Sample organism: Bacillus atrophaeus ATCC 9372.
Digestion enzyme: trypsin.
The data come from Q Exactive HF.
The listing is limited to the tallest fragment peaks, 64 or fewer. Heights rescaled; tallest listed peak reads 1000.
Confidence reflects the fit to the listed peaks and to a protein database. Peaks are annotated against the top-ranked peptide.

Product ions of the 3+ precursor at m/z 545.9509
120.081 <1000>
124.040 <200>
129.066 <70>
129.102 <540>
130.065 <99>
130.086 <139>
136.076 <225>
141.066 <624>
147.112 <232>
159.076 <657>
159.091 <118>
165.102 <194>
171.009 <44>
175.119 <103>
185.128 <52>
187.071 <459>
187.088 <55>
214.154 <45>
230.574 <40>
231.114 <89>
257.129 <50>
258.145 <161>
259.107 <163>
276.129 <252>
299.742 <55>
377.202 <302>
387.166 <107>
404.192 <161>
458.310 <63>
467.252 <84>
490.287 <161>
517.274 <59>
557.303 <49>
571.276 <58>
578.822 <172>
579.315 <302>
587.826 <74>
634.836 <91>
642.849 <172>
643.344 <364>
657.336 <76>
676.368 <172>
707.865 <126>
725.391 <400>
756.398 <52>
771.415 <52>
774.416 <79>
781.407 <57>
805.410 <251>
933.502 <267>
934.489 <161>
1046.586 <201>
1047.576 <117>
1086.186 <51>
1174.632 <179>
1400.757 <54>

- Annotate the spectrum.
  147.112  y1 +K
377.202  y3 +TE
490.287  y4 +L
676.368  y5 +W
805.410  y6 +E
933.502  y7 +K
467.252  y7^2
1046.586  y8 +I
587.826  y9^2 +Q
725.391  y11^2 +FQ
187.071  b2 +GE
129.102  y1-H2O
130.086  y1-NH3
258.145  y2-H2O
578.822  y9-H2O^2
579.315  y9-NH3^2
642.849  y10-H2O^2
643.344  y10-NH3^2
159.076  a2
404.192  int(FQQ)
517.274  int(FQQI)
557.303  int(IKEW)
120.081  imm(F)
159.091  imm(W)

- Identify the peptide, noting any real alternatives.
  GEFQQIKEWLTEK (near certain)